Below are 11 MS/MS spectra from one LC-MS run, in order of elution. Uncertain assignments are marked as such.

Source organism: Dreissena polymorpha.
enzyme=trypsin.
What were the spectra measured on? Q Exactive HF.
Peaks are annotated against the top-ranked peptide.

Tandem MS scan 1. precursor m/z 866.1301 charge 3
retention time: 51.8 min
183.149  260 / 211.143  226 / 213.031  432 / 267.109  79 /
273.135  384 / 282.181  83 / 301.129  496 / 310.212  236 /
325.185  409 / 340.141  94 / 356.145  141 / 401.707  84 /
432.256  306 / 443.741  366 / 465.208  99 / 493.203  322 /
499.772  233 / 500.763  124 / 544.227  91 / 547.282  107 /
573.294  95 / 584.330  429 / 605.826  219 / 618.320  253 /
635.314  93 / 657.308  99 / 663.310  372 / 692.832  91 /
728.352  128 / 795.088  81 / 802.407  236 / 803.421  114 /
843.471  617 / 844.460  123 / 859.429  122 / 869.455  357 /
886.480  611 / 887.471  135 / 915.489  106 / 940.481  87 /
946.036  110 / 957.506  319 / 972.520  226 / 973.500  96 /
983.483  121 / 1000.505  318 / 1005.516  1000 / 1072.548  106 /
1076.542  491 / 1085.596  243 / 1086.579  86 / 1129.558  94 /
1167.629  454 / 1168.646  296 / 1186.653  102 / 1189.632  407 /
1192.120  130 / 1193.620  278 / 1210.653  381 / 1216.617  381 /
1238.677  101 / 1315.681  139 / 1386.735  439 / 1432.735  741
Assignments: no assignments
First choice: unknown

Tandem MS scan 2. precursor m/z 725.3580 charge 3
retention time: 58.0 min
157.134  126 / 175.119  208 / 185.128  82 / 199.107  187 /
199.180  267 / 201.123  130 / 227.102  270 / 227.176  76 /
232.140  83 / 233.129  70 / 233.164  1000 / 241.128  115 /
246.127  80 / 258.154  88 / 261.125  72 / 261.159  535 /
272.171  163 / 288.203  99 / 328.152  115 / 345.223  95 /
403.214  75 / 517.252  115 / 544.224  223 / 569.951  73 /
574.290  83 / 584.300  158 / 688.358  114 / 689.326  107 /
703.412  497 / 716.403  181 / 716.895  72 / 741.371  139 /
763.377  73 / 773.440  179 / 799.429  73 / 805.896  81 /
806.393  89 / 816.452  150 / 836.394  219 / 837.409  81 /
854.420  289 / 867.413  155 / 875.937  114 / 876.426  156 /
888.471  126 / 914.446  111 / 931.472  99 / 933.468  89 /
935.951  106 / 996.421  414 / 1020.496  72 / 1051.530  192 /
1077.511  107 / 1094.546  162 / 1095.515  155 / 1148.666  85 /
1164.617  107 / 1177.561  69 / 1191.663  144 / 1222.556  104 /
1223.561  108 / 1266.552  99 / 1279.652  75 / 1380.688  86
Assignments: no assignments
First choice: no reliable match

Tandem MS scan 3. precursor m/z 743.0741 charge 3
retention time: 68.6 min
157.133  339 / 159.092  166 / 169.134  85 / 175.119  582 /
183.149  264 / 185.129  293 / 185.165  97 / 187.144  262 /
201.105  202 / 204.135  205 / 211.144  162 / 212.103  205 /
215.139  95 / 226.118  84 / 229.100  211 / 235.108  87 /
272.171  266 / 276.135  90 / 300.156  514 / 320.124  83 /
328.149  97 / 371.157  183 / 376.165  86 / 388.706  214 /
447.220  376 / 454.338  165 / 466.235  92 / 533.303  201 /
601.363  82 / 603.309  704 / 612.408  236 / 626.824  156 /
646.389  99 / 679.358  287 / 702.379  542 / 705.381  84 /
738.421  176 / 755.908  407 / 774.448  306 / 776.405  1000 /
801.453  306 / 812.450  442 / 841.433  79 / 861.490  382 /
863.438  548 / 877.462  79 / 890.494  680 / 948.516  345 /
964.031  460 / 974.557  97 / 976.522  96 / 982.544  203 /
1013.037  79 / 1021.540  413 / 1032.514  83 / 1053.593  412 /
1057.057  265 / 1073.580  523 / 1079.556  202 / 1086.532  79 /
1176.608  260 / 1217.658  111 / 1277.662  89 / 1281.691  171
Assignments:
157.133 a(2)
175.119 y(1)
185.129 b(2)
187.144 int LT-CO
215.139 int LT
300.156 b(3)
320.124 int DFG
447.220 b(4)
533.303 y(5)
603.309 b(6)
626.824 b(11)++
646.389 y(6)
755.908 y(14)++
774.448 y(8)
812.450 y(15)++
890.494 y(17)++
964.031 y(18)++
974.557 y(10)
1013.037 y(19)-NH3++
1021.540 y(19)++
1057.057 y(20)++
1217.658 y(12)
First choice: LADFGVLHRNELSGALSGLTR picked at isotope +1 (99%)
Calculated monoisotopic mass: 2225.1917 Da
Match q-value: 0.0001
Species: Dreissena polymorpha

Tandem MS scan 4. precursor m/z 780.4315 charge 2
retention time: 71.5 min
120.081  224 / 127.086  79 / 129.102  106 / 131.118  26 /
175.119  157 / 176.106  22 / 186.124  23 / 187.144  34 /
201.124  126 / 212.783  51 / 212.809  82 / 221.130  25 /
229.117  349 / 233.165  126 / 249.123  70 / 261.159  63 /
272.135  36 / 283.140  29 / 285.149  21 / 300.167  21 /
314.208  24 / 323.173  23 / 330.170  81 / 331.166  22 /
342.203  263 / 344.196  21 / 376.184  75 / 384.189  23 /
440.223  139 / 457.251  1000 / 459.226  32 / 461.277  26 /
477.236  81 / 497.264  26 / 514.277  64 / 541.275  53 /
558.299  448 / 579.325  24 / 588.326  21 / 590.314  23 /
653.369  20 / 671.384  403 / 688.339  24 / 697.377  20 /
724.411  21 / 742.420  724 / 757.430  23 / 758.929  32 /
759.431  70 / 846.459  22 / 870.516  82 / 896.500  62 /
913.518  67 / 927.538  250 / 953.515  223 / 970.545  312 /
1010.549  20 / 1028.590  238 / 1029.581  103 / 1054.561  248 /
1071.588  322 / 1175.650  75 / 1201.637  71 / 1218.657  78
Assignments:
120.081 immonium F
175.119 y(1)
201.124 a(2)
221.130 int FT-CO
229.117 b(2)
233.165 int LF-CO
249.123 int FT
261.159 int LF
272.135 y(2)-NH3
283.140 int PAN
300.167 int GK[Carbamyl]A
314.208 a(3)
342.203 b(3)
376.184 int DLF
384.189 int TPAN
440.223 y(4)-NH3
457.251 y(4)
477.236 int DLFT
541.275 y(5)-NH3
558.299 y(5)
590.314 b(5)
653.369 y(6)-H2O
671.384 y(6)
724.411 y(7)-H2O
742.420 y(7)
896.500 y(8)-NH3
913.518 y(8)
953.515 y(9)-NH3
970.545 y(9)
1054.561 y(10)-NH3
1071.588 y(10)
1201.637 y(11)-NH3
1218.657 y(11)
First choice: LDLFTGK[Carbamyl]ALTPANR (90%)
Calculated monoisotopic mass: 1558.8467 Da
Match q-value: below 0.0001

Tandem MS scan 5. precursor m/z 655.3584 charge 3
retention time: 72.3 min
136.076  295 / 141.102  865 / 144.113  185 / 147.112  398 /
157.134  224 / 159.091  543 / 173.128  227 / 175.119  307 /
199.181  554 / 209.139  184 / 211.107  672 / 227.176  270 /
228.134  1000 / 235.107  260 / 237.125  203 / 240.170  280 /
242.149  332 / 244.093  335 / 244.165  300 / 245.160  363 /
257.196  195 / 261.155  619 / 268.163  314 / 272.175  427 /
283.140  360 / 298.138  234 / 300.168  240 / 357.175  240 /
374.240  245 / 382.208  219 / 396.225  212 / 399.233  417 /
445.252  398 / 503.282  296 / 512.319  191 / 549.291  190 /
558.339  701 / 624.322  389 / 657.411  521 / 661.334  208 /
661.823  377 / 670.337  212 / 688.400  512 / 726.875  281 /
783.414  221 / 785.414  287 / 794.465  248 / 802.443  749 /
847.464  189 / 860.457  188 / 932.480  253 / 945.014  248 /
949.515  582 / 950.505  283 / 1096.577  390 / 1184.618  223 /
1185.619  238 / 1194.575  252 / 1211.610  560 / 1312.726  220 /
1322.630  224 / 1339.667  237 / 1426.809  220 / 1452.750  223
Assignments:
147.112 y(1)
199.181 int LL-CO
211.107 b(2)-NH3
227.176 int LL
228.134 b(2)
242.149 int LQ
244.093 int QD
261.155 y(2)
300.168 int QK[Carbamyl]
357.175 int LQD
374.240 y(3)
382.208 b(3)-NH3
399.233 b(3)
503.282 y(4)
512.319 b(4)
661.334 y(11)-H2O++
661.823 y(11)-NH3++
670.337 y(11)++
688.400 y(6)
726.875 y(12)++
783.414 y(13)++
785.414 y(7)-NH3
802.443 y(7)
860.457 y(14)-NH3++
932.480 y(8)-NH3
949.515 y(8)
1096.577 y(9)
1194.575 y(10)-NH3
1211.610 y(10)
1322.630 y(11)-NH3
1339.667 y(11)
1452.750 y(12)
First choice: VQK[Carbamyl]LLQDFFNGKELNK (90%)
Calculated monoisotopic mass: 1963.0527 Da

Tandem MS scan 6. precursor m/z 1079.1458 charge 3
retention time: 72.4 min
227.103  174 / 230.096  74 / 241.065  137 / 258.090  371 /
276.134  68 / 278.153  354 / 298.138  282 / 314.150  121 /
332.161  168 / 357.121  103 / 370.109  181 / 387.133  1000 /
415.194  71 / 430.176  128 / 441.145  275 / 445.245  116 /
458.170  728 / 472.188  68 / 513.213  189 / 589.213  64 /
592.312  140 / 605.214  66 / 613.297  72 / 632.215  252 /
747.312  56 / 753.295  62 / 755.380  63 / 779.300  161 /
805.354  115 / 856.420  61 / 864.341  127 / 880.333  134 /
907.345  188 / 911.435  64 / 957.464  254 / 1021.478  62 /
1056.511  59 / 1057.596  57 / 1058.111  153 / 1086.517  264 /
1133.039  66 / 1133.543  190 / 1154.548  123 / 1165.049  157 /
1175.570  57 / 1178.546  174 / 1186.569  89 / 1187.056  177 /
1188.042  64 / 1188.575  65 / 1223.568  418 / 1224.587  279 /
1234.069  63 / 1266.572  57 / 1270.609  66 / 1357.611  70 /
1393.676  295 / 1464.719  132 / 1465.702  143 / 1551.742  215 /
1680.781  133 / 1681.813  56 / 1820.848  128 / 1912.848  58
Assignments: no assignments
First choice: unidentified

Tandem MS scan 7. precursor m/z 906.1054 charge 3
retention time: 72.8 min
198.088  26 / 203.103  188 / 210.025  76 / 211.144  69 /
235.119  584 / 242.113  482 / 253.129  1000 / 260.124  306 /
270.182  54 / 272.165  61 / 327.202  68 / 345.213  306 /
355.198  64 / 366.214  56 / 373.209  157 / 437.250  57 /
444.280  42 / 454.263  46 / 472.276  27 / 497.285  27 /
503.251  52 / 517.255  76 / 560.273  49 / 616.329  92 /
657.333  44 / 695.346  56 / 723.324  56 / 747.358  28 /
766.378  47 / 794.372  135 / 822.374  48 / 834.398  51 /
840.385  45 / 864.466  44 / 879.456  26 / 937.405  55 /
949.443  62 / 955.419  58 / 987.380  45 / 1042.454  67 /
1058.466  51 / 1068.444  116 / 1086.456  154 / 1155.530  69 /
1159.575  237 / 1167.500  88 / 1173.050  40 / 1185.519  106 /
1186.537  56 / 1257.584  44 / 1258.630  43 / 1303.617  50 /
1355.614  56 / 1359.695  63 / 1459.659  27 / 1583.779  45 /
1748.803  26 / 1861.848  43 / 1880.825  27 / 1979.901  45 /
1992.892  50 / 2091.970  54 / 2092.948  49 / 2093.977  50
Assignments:
203.103 b(2)
211.144 int PI
235.119 y(2)-H2O
242.113 b(3)-H2O
253.129 y(2)
260.124 b(3)
270.182 int GIV
345.213 a(4)
355.198 b(4)-H2O
366.214 y(3)
373.209 b(4)
437.250 y(4)
444.280 a(5)
454.263 b(5)-H2O
472.276 b(5)
503.251 int PIYE
560.273 int PIYEG
657.333 y(6)
949.443 y(8)
1159.575 y(10)
1258.630 y(11)
1359.695 y(12)
1583.779 y(14)
First choice: TTGIVMDSGDGVSHTVPIYEGYALPH (99%)
Calculated monoisotopic mass: 2715.2850 Da
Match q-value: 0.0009
Specificity: one end was not made by the enzyme

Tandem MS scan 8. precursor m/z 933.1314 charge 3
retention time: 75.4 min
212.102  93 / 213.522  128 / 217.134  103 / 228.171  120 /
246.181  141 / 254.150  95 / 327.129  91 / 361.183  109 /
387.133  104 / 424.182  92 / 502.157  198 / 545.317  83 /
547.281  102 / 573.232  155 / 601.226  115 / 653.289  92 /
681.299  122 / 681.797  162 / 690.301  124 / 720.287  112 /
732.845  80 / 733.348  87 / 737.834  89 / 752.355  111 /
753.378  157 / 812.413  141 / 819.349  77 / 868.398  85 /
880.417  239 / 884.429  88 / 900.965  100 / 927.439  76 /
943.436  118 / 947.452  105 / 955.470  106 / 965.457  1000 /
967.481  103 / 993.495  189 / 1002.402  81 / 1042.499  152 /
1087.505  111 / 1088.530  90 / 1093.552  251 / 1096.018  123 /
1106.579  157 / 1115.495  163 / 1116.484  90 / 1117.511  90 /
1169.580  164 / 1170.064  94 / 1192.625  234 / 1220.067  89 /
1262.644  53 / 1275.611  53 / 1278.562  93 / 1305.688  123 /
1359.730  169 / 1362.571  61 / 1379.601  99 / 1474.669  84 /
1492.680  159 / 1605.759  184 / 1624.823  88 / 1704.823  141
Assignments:
228.171 y(2)-H2O
246.181 y(2)
327.129 int PDN
387.133 b(3)
502.157 b(4)
547.281 y(9)++
573.232 a(5)
601.226 b(5)
681.299 b(11)-H2O++
681.797 b(11)-NH3++
690.301 b(11)++
720.287 int PDNTYE
737.834 b(12)-H2O++
753.378 y(6)
868.398 y(7)
927.439 precursor-NH3+++
947.452 y(8)-H2O
965.457 y(8)
1002.402 b(8)
1093.552 y(9)
1115.495 b(9)
1192.625 y(10)
1278.562 b(10)
1305.688 y(11)
1362.571 b(11)-NH3
1379.601 b(11)
1474.669 b(12)-H2O
1492.680 b(12)
1605.759 b(13)
1704.823 b(14)
First choice: C[Pyro-carbamidomethyl]KDDVYTHLYTLIVKPDNTYEVK (70%)

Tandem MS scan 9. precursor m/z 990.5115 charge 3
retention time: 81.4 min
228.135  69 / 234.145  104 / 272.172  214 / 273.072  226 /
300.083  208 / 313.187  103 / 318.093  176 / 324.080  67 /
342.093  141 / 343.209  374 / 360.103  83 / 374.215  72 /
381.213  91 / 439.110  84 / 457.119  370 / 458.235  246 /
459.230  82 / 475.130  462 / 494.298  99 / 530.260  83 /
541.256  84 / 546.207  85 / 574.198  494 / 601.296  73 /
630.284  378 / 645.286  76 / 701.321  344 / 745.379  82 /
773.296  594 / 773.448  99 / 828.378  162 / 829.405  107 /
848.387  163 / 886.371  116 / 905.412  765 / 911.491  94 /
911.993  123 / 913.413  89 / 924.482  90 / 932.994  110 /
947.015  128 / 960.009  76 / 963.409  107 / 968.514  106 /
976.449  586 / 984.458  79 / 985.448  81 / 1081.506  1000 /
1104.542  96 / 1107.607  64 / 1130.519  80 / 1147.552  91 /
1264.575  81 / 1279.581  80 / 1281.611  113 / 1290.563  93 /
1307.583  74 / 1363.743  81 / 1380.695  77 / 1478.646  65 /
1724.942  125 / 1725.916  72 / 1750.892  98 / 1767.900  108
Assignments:
374.215 y(3)
541.256 y(9)++
645.286 b(6)-H2O
745.379 b(14)++
913.413 y(7)
984.458 y(8)
1081.506 y(9)
1281.611 y(11)
1380.695 y(12)
First choice: EVAEAYLGETIKNAVVTVPAYFNDAQR picked at isotope +1 (80%)

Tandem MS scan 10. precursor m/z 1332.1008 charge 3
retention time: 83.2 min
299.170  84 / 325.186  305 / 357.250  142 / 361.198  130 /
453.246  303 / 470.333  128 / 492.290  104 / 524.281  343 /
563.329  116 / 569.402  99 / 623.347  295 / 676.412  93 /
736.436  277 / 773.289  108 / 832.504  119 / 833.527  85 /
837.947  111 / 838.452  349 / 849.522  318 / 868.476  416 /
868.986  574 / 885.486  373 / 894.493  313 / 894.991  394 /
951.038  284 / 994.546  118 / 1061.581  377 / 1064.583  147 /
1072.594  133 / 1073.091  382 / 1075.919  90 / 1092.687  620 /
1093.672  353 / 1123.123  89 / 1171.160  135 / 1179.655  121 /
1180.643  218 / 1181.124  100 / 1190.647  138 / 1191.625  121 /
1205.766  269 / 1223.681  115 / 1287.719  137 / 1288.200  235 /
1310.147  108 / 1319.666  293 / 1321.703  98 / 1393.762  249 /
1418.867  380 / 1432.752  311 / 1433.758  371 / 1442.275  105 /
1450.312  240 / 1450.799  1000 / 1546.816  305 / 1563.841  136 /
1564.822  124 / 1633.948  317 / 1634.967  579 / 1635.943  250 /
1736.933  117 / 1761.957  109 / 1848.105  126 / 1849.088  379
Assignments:
299.170 int QAV
325.186 int LPN
357.250 y(3)
361.198 b(3)-H2O
453.246 int PNIQ
470.333 y(4)
492.290 b(4)
524.281 int PNIQA
563.329 b(5)
569.402 y(5)
623.347 int PNIQAV
676.412 b(6)
832.504 b(7)
837.947 b(14)++
838.452 b(14)++ M+1
885.486 b(15)-H2O++
894.493 b(15)++
894.991 b(15)++ M+1
951.038 b(16)++
994.546 b(17)++
1061.581 b(9)
1072.594 b(19)++
1073.091 b(19)++ M+1
1092.687 y(10)
1123.123 b(20)++
1171.160 b(21)-NH3++
1179.655 b(21)++
1190.647 b(10)
1205.766 y(11)
1319.666 b(11)
1393.762 b(26)++
1418.867 y(14)
1432.752 b(12)
1433.758 b(12) M+1
1450.312 b(27)++
1546.816 b(13)
1633.948 y(16)
1848.105 y(18)
First choice: HLQLAIRNDEELNKLLSGVTISQGGVLPNIQAVLLPK picked at isotope +3 (99%)
Calculated monoisotopic mass: 3990.2630 Da
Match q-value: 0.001
Species: Dreissena polymorpha

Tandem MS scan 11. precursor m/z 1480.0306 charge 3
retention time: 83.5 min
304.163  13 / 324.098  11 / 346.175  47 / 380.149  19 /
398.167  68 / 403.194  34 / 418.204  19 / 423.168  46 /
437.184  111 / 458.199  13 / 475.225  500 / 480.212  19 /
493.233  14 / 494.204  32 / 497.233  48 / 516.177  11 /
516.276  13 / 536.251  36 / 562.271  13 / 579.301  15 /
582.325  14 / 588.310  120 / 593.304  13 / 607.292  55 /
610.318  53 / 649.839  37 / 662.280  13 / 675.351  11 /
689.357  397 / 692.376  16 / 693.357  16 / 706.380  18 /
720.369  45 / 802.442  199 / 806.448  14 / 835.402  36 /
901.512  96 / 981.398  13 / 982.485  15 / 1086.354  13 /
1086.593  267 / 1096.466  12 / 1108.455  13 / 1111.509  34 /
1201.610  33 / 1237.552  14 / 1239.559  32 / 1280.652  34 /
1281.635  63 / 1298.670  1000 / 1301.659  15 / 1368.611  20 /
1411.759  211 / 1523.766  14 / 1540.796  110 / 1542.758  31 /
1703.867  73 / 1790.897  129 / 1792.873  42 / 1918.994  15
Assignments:
304.163 y(2)
398.167 int PDGQ
418.204 y(3)
423.168 int C[Carbamidomethyl]YV
437.184 b(3)
458.199 y(4)-NH3
475.225 y(4)
493.233 int SYEL
494.204 int C[Carbamidomethyl]YVA
497.233 int PDGQV
536.251 b(4)
588.310 y(5)
607.292 b(5)
610.318 int PDGQVI
649.839 y(12)++
689.357 y(6)
692.376 a(6)
706.380 y(13)++
720.369 b(6)
802.442 y(7)
835.402 b(7)
901.512 y(8)
982.485 b(8)
1086.593 y(10)
1111.509 b(9)
1201.610 y(11)
1239.559 b(10)
1280.652 y(12)-H2O
1281.635 y(12)-NH3
1298.670 y(12)
1368.611 b(11)
1411.759 y(13)
1523.766 y(14)-NH3
1540.796 y(14)
1703.867 y(15)
1790.897 y(16)
1792.873 y(32)-H2O++
1918.994 y(17)
First choice: LC[Carbamidomethyl]YVALDFEQEM[Oxidation]QIASTSSSLEKSYELPDGQVITIGNER picked at isotope +1 (50%); else LC[Carbamidomethyl]YVALDFEQEM[Oxidation]Q[Deamidated]IASTSSSLEKSYELPDGQVITIGNER (35%)
The extra dalton could be deamidation or an isotope peak.
Species: Dreissena polymorpha